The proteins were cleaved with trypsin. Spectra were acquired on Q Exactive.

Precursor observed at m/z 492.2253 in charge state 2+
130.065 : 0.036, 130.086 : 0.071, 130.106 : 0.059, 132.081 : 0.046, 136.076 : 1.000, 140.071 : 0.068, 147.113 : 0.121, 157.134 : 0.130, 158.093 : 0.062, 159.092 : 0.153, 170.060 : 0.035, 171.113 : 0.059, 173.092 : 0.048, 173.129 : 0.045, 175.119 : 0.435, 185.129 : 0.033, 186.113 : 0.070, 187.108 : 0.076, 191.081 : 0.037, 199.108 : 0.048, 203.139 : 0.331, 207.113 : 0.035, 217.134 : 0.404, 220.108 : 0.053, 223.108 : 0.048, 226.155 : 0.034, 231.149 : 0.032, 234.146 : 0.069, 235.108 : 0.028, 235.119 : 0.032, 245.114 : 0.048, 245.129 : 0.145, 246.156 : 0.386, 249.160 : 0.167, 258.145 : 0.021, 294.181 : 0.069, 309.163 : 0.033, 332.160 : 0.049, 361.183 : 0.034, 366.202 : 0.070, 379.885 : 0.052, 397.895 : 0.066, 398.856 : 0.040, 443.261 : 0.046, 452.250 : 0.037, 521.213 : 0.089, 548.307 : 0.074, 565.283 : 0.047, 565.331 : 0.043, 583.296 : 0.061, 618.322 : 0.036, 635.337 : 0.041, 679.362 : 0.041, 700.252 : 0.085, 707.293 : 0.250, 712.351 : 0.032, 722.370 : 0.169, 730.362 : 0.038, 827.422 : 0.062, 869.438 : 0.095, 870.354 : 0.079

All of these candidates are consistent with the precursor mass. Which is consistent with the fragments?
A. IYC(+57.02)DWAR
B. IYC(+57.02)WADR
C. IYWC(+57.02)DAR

Select C (IYWC(+57.02)DAR). Looking at matched b and y ions, we get 4 for A, 4 for B and 6 for C.

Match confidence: 0.99
Fragment matches: 136.076: imm(Y); 158.093: y1-NH3; 159.092: imm(W); 175.119: y1; 246.156: y2; 249.160: a2; 361.183: y3; 521.213: y4; 707.293: y5; 870.354: y6